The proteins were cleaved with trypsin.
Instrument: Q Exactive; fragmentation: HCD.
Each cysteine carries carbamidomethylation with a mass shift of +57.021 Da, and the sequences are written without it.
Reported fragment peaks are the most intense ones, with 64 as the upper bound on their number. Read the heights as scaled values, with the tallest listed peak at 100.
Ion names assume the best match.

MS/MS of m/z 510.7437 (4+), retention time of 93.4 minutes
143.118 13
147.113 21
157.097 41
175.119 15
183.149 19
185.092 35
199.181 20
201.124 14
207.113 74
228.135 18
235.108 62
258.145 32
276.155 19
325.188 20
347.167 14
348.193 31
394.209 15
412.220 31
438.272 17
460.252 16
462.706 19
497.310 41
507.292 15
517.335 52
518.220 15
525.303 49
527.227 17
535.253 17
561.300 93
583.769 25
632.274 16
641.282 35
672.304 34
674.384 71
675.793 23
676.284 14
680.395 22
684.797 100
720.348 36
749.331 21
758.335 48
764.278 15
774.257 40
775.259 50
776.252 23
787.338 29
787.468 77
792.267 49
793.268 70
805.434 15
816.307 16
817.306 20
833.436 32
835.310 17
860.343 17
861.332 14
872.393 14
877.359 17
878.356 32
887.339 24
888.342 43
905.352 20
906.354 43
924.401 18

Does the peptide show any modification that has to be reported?
Yes. Modification entry: deamidation on N13.

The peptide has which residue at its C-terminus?
Lysine (K).

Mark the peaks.
y_1 +K: 147.113
y_2 +E: 276.155
y_4 +CV: 535.253
y_6 +N(+0.98)H: 787.338
y_7 +H: 924.401
y_7(2+): 462.706
y_8(2+) +E: 527.227
y_9(2+) +I: 583.769
y_10(2+) +D: 641.282
y_11(2+) +S: 684.797
y_12(2+) +F: 758.335
b_2 +SP: 185.092
b_5 +LGG: 412.220
b_6 +I: 525.303
y_2-H2O: 258.145
y_10-H2O(2+): 632.274
y_11-H2O(2+): 675.793
y_11-NH3(2+): 676.284
y_12-H2O(2+): 749.331
b_5-H2O: 394.209
b_6-H2O: 507.292
a_2: 157.097
a_6: 497.310
LGG internal: 228.135
PLGG internal: 325.188
IFS internal: 348.193
PLGGI internal: 438.272

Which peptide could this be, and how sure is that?
* SPLGGIFSDIEHN(+0.98)HCVEK (prob. 98%)